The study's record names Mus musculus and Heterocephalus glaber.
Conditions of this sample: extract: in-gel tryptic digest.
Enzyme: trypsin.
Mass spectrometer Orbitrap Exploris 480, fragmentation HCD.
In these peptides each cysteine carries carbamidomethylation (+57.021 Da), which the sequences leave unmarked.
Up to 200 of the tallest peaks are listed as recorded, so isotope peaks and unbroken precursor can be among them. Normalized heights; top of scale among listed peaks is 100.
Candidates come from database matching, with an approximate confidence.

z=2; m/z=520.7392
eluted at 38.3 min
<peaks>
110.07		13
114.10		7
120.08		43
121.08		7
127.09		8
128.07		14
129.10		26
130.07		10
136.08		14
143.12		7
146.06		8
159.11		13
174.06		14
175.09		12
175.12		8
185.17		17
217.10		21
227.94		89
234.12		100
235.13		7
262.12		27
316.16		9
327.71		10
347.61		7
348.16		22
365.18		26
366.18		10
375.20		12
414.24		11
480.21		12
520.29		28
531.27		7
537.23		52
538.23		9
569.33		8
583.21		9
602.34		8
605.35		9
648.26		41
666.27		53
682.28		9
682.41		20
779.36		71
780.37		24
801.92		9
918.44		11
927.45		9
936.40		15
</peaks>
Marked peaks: 365.18 (y2 +W[Dioxidation]K) | 480.21 (y3 +D) | 537.23 (y4 +G) | 666.27 (y5 +E) | 779.36 (y6 +L) | 262.12 (b2 +NF) | 375.20 (b3 +L) | 129.10 (y1-H2O) | 348.16 (y2-NH3) | 648.26 (y5-H2O) | 234.12 (a2) | 120.08 (F immonium) | 121.08 (F immonium isotope) | 235.13 (a2 isotope) | 366.18 (y2 isotope) | 538.23 (y4 isotope) | 780.37 (y6 isotope)
Proposed peptides:
- NFLEGDW[Dioxidation]K | 0.90
PTMs: dioxidation on W7 | Molecular formula: C47H65N11O16 | Calculated monoisotopic mass: 1039.4611 Da | Matched intensity: 56% | Bonds covered: 5 of 7